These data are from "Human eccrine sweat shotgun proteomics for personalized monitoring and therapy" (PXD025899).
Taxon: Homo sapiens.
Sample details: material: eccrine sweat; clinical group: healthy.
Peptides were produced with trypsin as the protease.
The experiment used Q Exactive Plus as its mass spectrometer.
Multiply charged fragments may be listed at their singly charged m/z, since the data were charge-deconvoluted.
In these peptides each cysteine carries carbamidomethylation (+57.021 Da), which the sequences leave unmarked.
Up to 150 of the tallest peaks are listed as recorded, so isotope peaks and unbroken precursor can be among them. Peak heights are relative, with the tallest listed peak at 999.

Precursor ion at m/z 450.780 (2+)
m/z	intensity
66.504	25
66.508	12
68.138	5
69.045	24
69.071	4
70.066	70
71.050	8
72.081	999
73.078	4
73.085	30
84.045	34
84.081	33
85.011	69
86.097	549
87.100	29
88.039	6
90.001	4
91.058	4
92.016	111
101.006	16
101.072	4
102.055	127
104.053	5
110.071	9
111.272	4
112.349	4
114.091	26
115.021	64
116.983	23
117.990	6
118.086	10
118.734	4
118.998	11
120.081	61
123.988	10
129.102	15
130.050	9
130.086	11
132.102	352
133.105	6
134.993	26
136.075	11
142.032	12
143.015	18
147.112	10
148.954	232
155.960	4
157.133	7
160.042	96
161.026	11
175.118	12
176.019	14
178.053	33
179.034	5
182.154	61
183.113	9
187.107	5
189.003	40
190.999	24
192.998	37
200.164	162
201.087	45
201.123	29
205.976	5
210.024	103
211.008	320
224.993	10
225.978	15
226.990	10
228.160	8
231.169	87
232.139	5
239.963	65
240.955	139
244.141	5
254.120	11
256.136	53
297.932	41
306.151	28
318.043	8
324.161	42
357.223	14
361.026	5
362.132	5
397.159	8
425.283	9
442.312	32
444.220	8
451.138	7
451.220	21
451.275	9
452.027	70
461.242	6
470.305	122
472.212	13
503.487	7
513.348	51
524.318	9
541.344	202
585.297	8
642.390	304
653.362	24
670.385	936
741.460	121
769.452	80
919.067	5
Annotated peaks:
72.081 imm V
73.085 imm V isotope
84.045 imm E-H2O
86.097 imm L/I
87.100 imm L/I isotope
102.055 imm E
114.091 y1-H2O
132.102 y1
133.105 y1 isotope
183.113 internal-SL-H2O
201.087 internal-AE
201.123 internal-SL
231.169 y2
244.141 b2
357.223 b3
442.312 a4
470.305 b4
513.348 a5
524.318 b5-NH3
541.344 b5
642.390 a6
653.362 b6-NH3
670.385 b6
741.460 a7
769.452 b7
Sequences that fit: {"RSLIAEVL": "high"}
Calculated mass: 899.5440 Da
Cleavages seen: 6 of 7
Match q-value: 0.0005
Neutral mass: 899.545 Da